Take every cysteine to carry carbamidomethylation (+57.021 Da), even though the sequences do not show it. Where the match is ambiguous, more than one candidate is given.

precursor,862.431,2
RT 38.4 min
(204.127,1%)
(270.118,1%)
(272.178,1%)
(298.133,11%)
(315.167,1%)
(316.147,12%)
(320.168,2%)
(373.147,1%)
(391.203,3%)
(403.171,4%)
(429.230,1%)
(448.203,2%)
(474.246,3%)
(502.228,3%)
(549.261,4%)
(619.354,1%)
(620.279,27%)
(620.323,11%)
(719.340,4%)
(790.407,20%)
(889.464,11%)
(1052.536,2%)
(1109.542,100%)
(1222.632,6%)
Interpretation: VSEWIGYVAVATDEGK, 0.99
Molecular formula: C78H118N18O26
Intensity explained: 89%
Bonds covered: 11 of 15
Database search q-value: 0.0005
Source protein: Phospholipase A1 (COLO4_31327, A0A1R3H535)
Position in protein: 90-105
Taxon: Corchorus olitorius
Neutral mass: 1722.847 Da
Order not fixed by the main ion series: V1-E3, D13-E14, G15-K16
Ion assignments:
204.127 y2 +GK
448.203 y4 +DE
549.261 y5 +T
620.279 y6 +A
719.340 y7 +V
790.407 y8 +A
889.464 y9 +V
1052.536 y10 +Y
1109.542 y11 +G
1222.632 y12 +I
316.147 b3 +VSE
502.228 b4 +W
315.167 y3-H2O
298.133 b3-H2O
391.203 int(GYVA)

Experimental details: Organism(s): Corchorus olitorius. Experimental condition: strain: O-4; material: seedling. Proteolysis: trypsin. Mass spectrometer: TripleTOF 6600.